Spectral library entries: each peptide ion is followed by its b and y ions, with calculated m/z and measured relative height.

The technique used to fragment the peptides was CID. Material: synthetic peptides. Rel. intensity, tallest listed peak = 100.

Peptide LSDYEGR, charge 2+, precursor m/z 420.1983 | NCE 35
pic 201.123 / 38.0 b_2+
pic 232.140 / 8.0 y_2+
pic 316.150 / 8.0 b_3+
pic 320.140 / 3.0 y_5++
pic 361.183 / 12.0 y_3+
pic 363.656 / 4.0 y_6++
pic 479.214 / 4.0 b_4+
pic 524.246 / 19.0 y_4+
pic 608.256 / 4.0 b_5+
pic 639.273 / 100.0 y_5+
pic 726.305 / 32.0 y_6+

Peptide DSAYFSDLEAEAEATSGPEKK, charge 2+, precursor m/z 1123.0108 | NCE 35
pic 437.167 / 8.0 b_4+
pic 501.303 / 7.0 y_4+
pic 558.325 / 15.0 y_5+
pic 573.786 / 1.0 y_11++
pic 584.235 / 12.0 b_5+
pic 645.357 / 28.0 y_6+
pic 671.267 / 7.0 b_6+
pic 673.825 / 3.0 y_13++
pic 730.367 / 9.0 y_14++
pic 746.404 / 33.0 y_7+
pic 786.294 / 9.0 b_7+
pic 787.881 / 7.0 y_15++
pic 817.441 / 46.0 y_8+
pic 831.397 / 18.0 y_16++
pic 899.378 / 12.0 b_8+
pic 904.931 / 41.0 y_17++
pic 946.484 / 39.0 y_9+
pic 986.463 / 24.0 y_18++
pic 1017.521 / 78.0 y_10+
pic 1021.981 / 13.0 y_19++
pic 1028.421 / 23.0 b_9+
pic 1049.958 / 7.0 b_20++
pic 1065.497 / 100.0 y_20++
pic 1099.458 / 14.0 b_10+
pic 1146.564 / 49.0 y_11+
pic 1217.601 / 99.0 y_12+
pic 1228.500 / 14.0 b_11+
pic 1299.538 / 8.0 b_12+
pic 1346.643 / 65.0 y_13+
pic 1428.580 / 12.0 b_13+
pic 1459.728 / 64.0 y_14+
pic 1499.617 / 10.0 b_14+
pic 1574.754 / 29.0 y_15+
pic 1600.665 / 7.0 b_15+
pic 1661.786 / 52.0 y_16+
pic 1687.697 / 4.0 b_16+
pic 1808.855 / 24.0 y_17+
pic 1970.814 / 5.0 b_19+
pic 1971.918 / 7.0 y_18+

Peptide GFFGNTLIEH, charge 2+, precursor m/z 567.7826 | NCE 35
pic 205.097 / 11.0 b_2+
pic 285.119 / 5.0 y_2+
pic 306.671 / 12.0 y_5++
pic 352.166 / 13.0 b_3+
pic 398.203 / 34.0 y_3+
pic 409.187 / 8.0 b_4+
pic 465.738 / 100.0 y_8++
pic 511.287 / 24.0 y_4+
pic 523.230 / 18.0 b_5+
pic 539.272 / 69.0 y_9++
pic 612.335 / 11.0 y_5+
pic 624.278 / 5.0 b_6+
pic 726.378 / 20.0 y_6+
pic 737.362 / 8.0 b_7+
pic 783.400 / 48.0 y_7+
pic 850.446 / 5.0 b_8+
pic 930.468 / 47.0 y_8+
pic 979.488 / 5.0 b_9+

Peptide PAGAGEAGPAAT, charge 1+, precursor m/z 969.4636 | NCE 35
pic 297.156 / 2.0 b_4+
pic 354.177 / 1.0 b_5+
pic 359.193 / 2.0 y_4+
pic 416.214 / 3.0 y_5+
pic 483.220 / 10.0 b_6+
pic 487.251 / 3.0 y_6+
pic 554.257 / 18.0 b_7+
pic 611.278 / 19.0 b_8+
pic 673.315 / 4.0 y_8+
pic 708.331 / 5.0 b_9+
pic 744.352 / 2.0 y_9+
pic 779.368 / 26.0 b_10+
pic 801.374 / 17.0 y_10+
pic 850.405 / 100.0 b_11+

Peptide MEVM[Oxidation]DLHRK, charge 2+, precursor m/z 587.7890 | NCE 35
pic 261.090 / 48.7 b_2+
pic 303.214 / 27.0 y_2+
pic 360.159 / 21.6 b_3+
pic 408.213 / 13.5 y_6++
pic 440.273 / 37.8 y_3+
pic 457.747 / 100.0 y_7++
pic 507.194 / 13.5 b_4+
pic 514.736 / 54.1 b_8++
pic 522.269 / 29.7 y_8++
pic 553.357 / 91.9 y_4+
pic 622.221 / 35.1 b_5+
pic 668.384 / 32.4 y_5+
pic 735.305 / 10.8 b_6+
pic 815.419 / 29.7 y_6+
pic 872.364 / 27.0 b_7+
pic 914.488 / 21.6 y_7+
pic 1028.465 / 24.3 b_8+
pic 1043.530 / 2.7 y_8+

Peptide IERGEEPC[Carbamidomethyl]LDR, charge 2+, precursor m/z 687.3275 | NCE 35
pic 243.134 / 3.2 b_2+
pic 290.146 / 2.1 y_2+
pic 399.235 / 11.6 b_3+
pic 403.230 / 2.1 y_3+
pic 456.257 / 3.2 b_4+
pic 486.216 / 6.3 b_8++
pic 542.758 / 1.1 b_9++
pic 563.261 / 1.1 y_4+
pic 566.264 / 62.1 y_9++
pic 585.299 / 32.6 b_5+
pic 600.272 / 5.3 b_10++
pic 630.786 / 2.1 y_10++
pic 660.313 / 100.0 y_5+
pic 714.342 / 74.8 b_6+
pic 789.356 / 27.4 y_6+
pic 811.394 / 2.1 b_7+
pic 918.399 / 3.2 y_7+
pic 971.425 / 5.3 b_8+
pic 975.420 / 34.7 y_8+
pic 1084.509 / 7.4 b_9+
pic 1199.536 / 62.1 b_10+

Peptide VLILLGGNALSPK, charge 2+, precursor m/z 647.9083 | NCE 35
pic 213.160 / 9.0 b_2+
pic 244.166 / 7.0 y_2+
pic 326.244 / 17.0 b_3+
pic 331.198 / 16.0 y_3+
pic 428.748 / 2.0 y_9++
pic 439.328 / 26.0 b_4+
pic 444.282 / 3.0 y_4+
pic 485.290 / 3.0 y_10++
pic 515.319 / 2.0 y_5+
pic 541.832 / 11.0 y_11++
pic 552.412 / 40.0 b_5+
pic 598.374 / 7.0 y_12++
pic 609.433 / 8.0 b_6+
pic 629.362 / 22.0 y_6+
pic 686.383 / 13.0 y_7+
pic 743.405 / 100.0 y_8+
pic 780.498 / 1.0 b_8+
pic 851.535 / 3.0 b_9+
pic 856.489 / 48.0 y_9+
pic 964.619 / 20.0 b_10+
pic 969.573 / 43.0 y_10+
pic 1051.651 / 12.0 b_11+
pic 1082.657 / 12.0 y_11+
pic 1148.704 / 2.0 b_12+

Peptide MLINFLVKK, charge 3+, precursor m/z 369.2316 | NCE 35
pic 147.113 / 2.0 y_1+
pic 245.132 / 15.0 b_2+
pic 275.208 / 1.0 y_2+
pic 358.216 / 2.0 b_3+
pic 374.276 / 5.0 y_3+
pic 431.281 / 100.0 y_7++
pic 472.259 / 1.0 b_4+
pic 487.823 / 83.0 y_8++
pic 619.327 / 3.0 b_5+
pic 634.429 / 2.0 y_5+
pic 748.472 / 3.0 y_6+

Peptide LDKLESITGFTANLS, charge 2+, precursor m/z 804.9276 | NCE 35
pic 333.177 / 5.0 y_3+
pic 357.213 / 5.0 b_3+
pic 400.232 / 11.0 b_7++
pic 404.214 / 4.0 y_4+
pic 470.297 / 9.0 b_4+
pic 505.262 / 18.0 y_5+
pic 599.340 / 39.0 b_5+
pic 603.324 / 4.0 b_11++
pic 638.843 / 7.0 b_12++
pic 652.330 / 13.0 y_6+
pic 686.372 / 36.0 b_6+
pic 690.872 / 4.0 y_13++
pic 695.864 / 36.0 b_13++
pic 709.352 / 18.0 y_7+
pic 748.386 / 11.0 y_14++
pic 752.406 / 100.0 b_14++
pic 799.456 / 1.0 b_7+
pic 810.399 / 3.0 y_8+
pic 900.504 / 35.0 b_8+
pic 923.483 / 11.0 y_9+
pic 957.525 / 9.0 b_9+
pic 1010.515 / 27.0 y_10+
pic 1104.594 / 70.0 b_10+
pic 1139.558 / 9.0 y_11+
pic 1205.641 / 16.0 b_11+
pic 1252.642 / 5.0 y_12+
pic 1276.678 / 16.0 b_12+
pic 1380.737 / 2.0 y_13+
pic 1390.721 / 10.0 b_13+

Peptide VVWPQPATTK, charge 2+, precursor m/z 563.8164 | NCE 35
pic 199.144 / 5.0 b_2+
pic 371.708 / 3.0 y_7++
pic 385.223 / 14.0 b_3+
pic 464.748 / 100.0 y_8++
pic 514.282 / 1.0 y_9++
pic 517.298 / 4.0 y_5+
pic 610.335 / 2.0 b_5+
pic 742.409 / 46.0 y_7+
pic 928.489 / 14.0 y_8+

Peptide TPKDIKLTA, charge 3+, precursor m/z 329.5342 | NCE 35
pic 191.103 / 2.0 y_2+
pic 199.108 / 1.0 b_2+
pic 221.618 / 3.0 b_4++
pic 273.186 / 8.0 y_5++
pic 278.160 / 2.0 b_5++
pic 304.187 / 3.0 y_3+
pic 342.208 / 5.0 b_6++
pic 394.747 / 3.0 y_7++
pic 398.750 / 10.0 b_7++
pic 432.282 / 16.0 y_4+
pic 442.230 / 11.0 b_4+
pic 443.274 / 53.0 y_8++
pic 449.274 / 100.0 b_8++
pic 545.366 / 1.0 y_5+
pic 555.314 / 5.0 b_5+

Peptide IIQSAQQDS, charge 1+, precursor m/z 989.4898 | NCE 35
pic 349.135 / 4.0 y_3+
pic 355.234 / 12.0 b_3+
pic 442.266 / 13.0 b_4+
pic 477.194 / 20.0 y_4+
pic 513.303 / 30.0 b_5+
pic 548.231 / 8.0 y_5+
pic 635.263 / 27.0 y_6+
pic 641.362 / 58.0 b_6+
pic 763.322 / 41.0 y_7+
pic 769.420 / 65.0 b_7+
pic 876.406 / 2.0 y_8+
pic 884.447 / 100.0 b_8+